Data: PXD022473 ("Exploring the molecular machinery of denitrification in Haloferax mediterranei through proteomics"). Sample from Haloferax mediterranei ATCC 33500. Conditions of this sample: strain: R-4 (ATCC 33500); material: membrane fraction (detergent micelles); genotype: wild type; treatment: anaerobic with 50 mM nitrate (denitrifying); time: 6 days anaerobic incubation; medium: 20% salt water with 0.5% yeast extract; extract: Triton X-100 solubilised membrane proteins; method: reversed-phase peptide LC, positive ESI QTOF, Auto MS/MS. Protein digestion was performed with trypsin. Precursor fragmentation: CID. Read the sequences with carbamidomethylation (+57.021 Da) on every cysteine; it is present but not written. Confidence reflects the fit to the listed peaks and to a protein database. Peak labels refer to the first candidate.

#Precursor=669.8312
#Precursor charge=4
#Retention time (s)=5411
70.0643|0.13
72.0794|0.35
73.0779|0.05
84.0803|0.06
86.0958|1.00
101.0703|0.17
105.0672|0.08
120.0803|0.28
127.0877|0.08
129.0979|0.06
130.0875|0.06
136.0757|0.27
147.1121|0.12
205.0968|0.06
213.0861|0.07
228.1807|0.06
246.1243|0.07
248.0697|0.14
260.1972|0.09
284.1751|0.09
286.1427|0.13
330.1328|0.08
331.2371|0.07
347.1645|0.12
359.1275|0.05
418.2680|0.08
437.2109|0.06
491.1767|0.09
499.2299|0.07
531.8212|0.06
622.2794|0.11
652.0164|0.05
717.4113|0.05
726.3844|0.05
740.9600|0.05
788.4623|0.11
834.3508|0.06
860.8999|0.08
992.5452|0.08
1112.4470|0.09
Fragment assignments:
* 147.1121 = y1 +K
* 260.1972 = y2 +L
* 331.2371 = y3 +A
* 418.2680 = y4 +S
* 717.4113 = y6 +QK[Carbamyl]
* 788.4623 = y7 +A
* 992.5452 = y9 +GF
* 726.3844 = y13^2+
* 347.1645 = b3 +FAQ
* 622.2794 = b6 +STS
* 834.3508 = b8 +PD
* 1112.4470 = b10 +YD
* 130.0875 = y1-NH3
* 205.0968 = internal-GF
* 213.0861 = internal-PD
* 248.0697 = internal-SC
* 491.1767 = internal-PDYD
* 70.0643 = imm. P
* 72.0794 = imm. V
* 84.0803 = imm. K-NH3
* 86.0958 = imm. L/I
* 101.0703 = imm. Q
* 120.0803 = imm. F
* 136.0757 = imm. Y
Best match: FAQSTSPDYDLVSCIGFAQK[Carbamyl]SALK
Confidence in the match: fairly high, 90%
Could also be: -
Modified residues: carbamylation on K20
Calculated mass: 2675.2901 Da
Error: +2.1 ppm
Explained intensity: 77%
Backbone bonds with an ion: 12 of 23
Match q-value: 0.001
Order not shown by the fragments: F1-Q3, S4-S6, P7-D8, Y9-D10, V12-I15, G16-F17, Q19-K20